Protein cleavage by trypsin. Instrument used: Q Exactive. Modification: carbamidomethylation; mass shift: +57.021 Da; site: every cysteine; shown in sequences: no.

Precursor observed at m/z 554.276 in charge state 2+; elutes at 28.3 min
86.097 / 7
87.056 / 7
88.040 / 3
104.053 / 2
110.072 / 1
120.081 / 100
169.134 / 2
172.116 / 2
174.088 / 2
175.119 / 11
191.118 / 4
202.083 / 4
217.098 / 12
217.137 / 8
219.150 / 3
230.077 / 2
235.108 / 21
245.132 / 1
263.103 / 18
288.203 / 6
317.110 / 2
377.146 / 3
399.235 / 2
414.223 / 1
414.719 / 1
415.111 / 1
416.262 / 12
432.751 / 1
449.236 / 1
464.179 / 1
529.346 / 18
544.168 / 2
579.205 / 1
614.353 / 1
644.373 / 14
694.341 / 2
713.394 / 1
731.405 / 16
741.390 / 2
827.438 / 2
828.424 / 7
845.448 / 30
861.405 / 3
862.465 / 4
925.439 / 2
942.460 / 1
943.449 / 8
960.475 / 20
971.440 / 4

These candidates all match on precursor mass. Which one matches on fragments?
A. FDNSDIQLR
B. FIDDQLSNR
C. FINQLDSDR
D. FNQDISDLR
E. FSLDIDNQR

A. The number of matched b and y ions is 12 for A, 2 for B, 2 for C, 3 for D and 3 for E.

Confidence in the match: very strong
Interpreted peaks:
m/z 86.097: Imm-L/I
m/z 87.056: Imm-N
m/z 88.040: Imm-D
m/z 120.081: Imm-F
m/z 174.088: int(NS-CO)
m/z 175.119: y1
m/z 202.083: int(NS)
m/z 230.077: int(DN)
m/z 235.108: a2
m/z 263.103: b2
m/z 288.203: y2
m/z 317.110: int(DNS)
m/z 377.146: b3
m/z 399.235: y3-NH3
m/z 414.223: y7-H2O 2+
m/z 414.719: y7-NH3 2+
m/z 416.262: y3
m/z 464.179: b4
m/z 529.346: y4
m/z 579.205: b5
m/z 644.373: y5
m/z 713.394: y6-H2O
m/z 731.405: y6
m/z 827.438: y7-H2O
m/z 828.424: y7-NH3
m/z 845.448: y7
m/z 942.460: y8-H2O
m/z 943.449: y8-NH3
m/z 960.475: y8